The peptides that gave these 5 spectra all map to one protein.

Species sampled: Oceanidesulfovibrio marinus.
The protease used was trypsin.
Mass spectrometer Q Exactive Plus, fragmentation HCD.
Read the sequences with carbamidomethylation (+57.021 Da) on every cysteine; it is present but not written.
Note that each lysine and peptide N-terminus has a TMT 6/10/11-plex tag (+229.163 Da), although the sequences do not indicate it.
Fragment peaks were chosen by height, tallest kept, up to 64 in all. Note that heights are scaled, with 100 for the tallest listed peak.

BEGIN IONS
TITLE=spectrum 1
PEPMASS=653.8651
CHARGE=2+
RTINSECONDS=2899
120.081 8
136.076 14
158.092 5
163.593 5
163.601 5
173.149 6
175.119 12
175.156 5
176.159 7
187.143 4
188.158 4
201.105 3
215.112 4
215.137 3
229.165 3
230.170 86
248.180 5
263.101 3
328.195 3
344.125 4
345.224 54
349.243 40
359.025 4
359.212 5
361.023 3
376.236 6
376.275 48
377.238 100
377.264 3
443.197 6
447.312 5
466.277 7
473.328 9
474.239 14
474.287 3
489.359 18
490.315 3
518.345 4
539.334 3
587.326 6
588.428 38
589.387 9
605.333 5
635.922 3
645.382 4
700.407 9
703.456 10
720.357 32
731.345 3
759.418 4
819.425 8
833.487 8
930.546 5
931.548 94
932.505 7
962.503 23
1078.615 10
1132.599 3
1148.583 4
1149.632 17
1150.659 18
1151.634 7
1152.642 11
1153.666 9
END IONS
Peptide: EDLIFDLGR
Estimated probability: 0.99
Marked peaks: 230.170 whole tag | 345.224 y3 | 962.503 b6 | 474.239 b2 | 175.119 y1 | 700.407 b4 | 120.081 immonium F | 833.487 y7 | 587.326 b3 | 359.212 b1 | 158.092 y1-NH3 | 215.112 y2-NH3 | 1132.599 b8 | 328.195 y3-NH3
Likely co-fragmented peptide: FPMDVIK (2+), giving 376.275 y1 | 474.287 b2 | 489.359 y2 | 588.428 y3 | 605.333 b3 | 703.456 y4 | 720.357 b4 | 819.425 b5 | 931.548 y6 | 932.505 b6

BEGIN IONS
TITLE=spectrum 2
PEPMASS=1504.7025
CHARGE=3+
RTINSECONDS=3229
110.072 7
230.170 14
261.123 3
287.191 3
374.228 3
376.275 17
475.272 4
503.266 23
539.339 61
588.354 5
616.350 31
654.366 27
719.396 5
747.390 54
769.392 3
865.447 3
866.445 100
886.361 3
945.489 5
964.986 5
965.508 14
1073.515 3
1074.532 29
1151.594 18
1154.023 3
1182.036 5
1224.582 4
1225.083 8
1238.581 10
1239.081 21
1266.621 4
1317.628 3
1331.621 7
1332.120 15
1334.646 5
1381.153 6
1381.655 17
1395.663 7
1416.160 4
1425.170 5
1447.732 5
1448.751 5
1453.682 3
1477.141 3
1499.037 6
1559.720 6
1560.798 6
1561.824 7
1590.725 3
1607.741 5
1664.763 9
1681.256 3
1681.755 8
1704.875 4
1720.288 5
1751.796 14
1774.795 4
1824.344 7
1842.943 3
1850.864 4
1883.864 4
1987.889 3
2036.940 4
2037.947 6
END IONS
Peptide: GSEIMPTEPYLLGSHSGCCGIWVSGPDEDWVPDDYK
Estimated probability: 0.99
Marked peaks: 866.445 y5 | 539.339 y2 | 747.390 b5 | 616.350 b4 | 1074.532 b8 | 654.366 y3 | 503.266 b3 | 1239.081 b21 2+ 13C | 1151.594 y7 | 1381.655 b23 2+ 13C | 376.275 y1 | 1332.120 b22 2+ 13C | 1751.796 y13 | 230.170 whole tag | 965.508 y6 | 1238.581 b21 2+ | 1664.763 y12 | 1681.755 b29 2+ 13C | 1331.621 b22 2+ | 110.072 immonium H | 1395.663 y9 | 1499.037 precursor-NH3 3+ | 1381.153 b23 2+ | 2037.947 y15 13C | 945.489 b7 | 719.396 a5 | 1182.036 b20 2+ | 1447.732 b11 | 1607.741 y11 | 1334.646 b10 | 588.354 a4 | 964.986 b16 2+ | 1850.864 y14 | 2036.940 y15 | 1266.621 y8 | 1704.875 b14 | 475.272 a3 | 1073.515 b18 2+ | 287.191 b1 | 374.228 b2 | 261.123 internal PY | 1681.256 b29 2+ | 1590.725 y11-NH3 | 769.392 y4

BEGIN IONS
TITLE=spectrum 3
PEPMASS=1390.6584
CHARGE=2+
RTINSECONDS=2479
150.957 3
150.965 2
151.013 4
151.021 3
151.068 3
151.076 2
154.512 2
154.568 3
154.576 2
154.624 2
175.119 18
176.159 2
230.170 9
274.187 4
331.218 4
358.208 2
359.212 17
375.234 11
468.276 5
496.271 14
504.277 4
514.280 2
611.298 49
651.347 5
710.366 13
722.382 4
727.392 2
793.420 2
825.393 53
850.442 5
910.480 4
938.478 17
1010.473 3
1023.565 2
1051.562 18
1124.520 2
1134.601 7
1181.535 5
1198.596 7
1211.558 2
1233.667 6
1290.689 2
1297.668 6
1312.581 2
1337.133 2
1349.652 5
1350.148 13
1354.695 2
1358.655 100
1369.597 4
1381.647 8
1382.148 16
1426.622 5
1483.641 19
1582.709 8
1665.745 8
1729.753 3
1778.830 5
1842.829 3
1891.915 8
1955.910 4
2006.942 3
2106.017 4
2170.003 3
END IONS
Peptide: EHDVDILM[+15.9949]VGGGMGNCGAAFETVR
Estimated probability: 0.99
Marked peaks: 1358.655 precursor-CH4SO 2+ | 825.393 b5 | 611.298 b3 | 1483.641 y15 | 1051.562 b7 | 175.119 y1 | 359.212 b1 | 938.478 b6 | 1382.148 precursor-NH3 2+ | 496.271 b2 | 710.366 b4 | 375.234 y3 | 230.170 whole tag | 1582.709 y16 | 1665.745 y17-CH4SO | 1381.647 precursor-H2O 2+ | 1891.915 y19-CH4SO | 1134.601 b8-CH4SO | 1198.596 b8 | 1233.667 b9-CH4SO | 1297.668 b9 | 468.276 a2 | 1778.830 y18-CH4SO | 651.347 y5 | 1181.535 y11 | 1426.622 y14 | 850.442 y8 | 331.218 a1 | 1955.910 y19 | 2106.017 y21-CH4SO | 910.480 a6 | 504.277 y4 | 274.187 y2 | 722.382 y6 | 1369.597 y13 | 1729.753 y17 | 1010.473 y9 | 2006.942 y20-CH4SO | 1842.829 y18 | 2170.003 y21 | 1312.581 y12 | 1023.565 a7 | 1354.695 b10 | 1124.520 y10 | 1290.689 b10-CH4SO | 1211.558 y23 2+ | 793.420 y7 | 358.208 y3-NH3

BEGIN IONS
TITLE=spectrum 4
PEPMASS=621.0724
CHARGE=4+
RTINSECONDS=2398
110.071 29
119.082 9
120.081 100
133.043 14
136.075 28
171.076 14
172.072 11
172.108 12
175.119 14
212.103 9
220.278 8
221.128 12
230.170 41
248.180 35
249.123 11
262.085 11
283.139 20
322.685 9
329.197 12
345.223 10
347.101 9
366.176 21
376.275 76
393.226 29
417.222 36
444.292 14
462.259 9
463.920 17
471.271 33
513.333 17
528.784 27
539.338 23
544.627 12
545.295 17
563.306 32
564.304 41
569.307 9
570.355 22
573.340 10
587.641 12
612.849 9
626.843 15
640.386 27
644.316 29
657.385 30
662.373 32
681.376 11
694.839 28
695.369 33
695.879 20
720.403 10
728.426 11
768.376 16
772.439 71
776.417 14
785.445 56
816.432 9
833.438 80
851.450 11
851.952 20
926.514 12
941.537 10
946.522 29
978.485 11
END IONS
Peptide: MTTVNGLFTCADGVGASGHK
Estimated probability: 0.99
Marked peaks: 120.081 immonium F | 833.438 b6 | 376.275 y1 | 785.445 y6 | 564.304 y10 2+ | 230.170 whole tag | 471.271 y8 2+ | 563.306 b3 | 662.373 b4 | 657.385 y4 | 393.226 y6 2+ | 110.071 immonium H | 644.316 y11 2+ | 946.522 b7 | 694.839 y12 2+ | 528.784 y9 2+ | 570.355 y3 | 545.295 b3-H2O | 513.333 y2 | 768.376 y13 2+ | 133.043 immonium C(cam) | 776.417 b5 | 329.197 y4 2+ | 221.128 internal FT-CO | 249.123 internal FT | 172.072 internal NG | 728.426 y5 | 262.085 internal TC | 941.537 y8 | 462.259 b2 | 347.101 internal CAD

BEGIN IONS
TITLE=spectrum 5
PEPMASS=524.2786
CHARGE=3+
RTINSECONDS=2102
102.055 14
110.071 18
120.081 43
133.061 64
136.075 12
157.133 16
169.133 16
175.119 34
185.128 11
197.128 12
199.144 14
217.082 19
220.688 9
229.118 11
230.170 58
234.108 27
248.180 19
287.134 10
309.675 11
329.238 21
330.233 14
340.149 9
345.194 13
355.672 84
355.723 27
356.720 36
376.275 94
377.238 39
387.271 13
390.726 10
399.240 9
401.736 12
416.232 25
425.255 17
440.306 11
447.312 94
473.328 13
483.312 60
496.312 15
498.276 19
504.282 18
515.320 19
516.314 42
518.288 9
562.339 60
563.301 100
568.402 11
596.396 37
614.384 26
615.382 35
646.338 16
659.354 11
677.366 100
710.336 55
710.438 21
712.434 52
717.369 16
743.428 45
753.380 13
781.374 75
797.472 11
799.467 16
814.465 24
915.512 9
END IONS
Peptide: ADFM[+15.9949]ALDDAK
Estimated probability: 0.99
Marked peaks: 677.366 y4 | 563.301 b3 | 376.275 y1 | 447.312 y2 | 781.374 b5 | 562.339 y3 | 230.170 whole tag | 710.336 b4 | 120.081 immonium F | 416.232 b2 | 646.338 b4-CH4SO | 753.380 a5 | 659.354 y4-H2O

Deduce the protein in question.
Adenylyl-sulfate reductase subunit alpha (DQK91_00230, A0A6P1ZPA3).

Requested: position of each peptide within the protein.
EHDVDILMVGGGMGNCGAAFETVR (22-45), EDLIFDLGR (103-111), GSEIMPTEPYLLGSHSGCCGIWVSGPDEDWVPDDYK (404-439), MTTVNGLFTCADGVGASGHK (451-470), ADFMALDDAK (626-635).

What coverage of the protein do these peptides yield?
Coverage 15% (99/664 residues).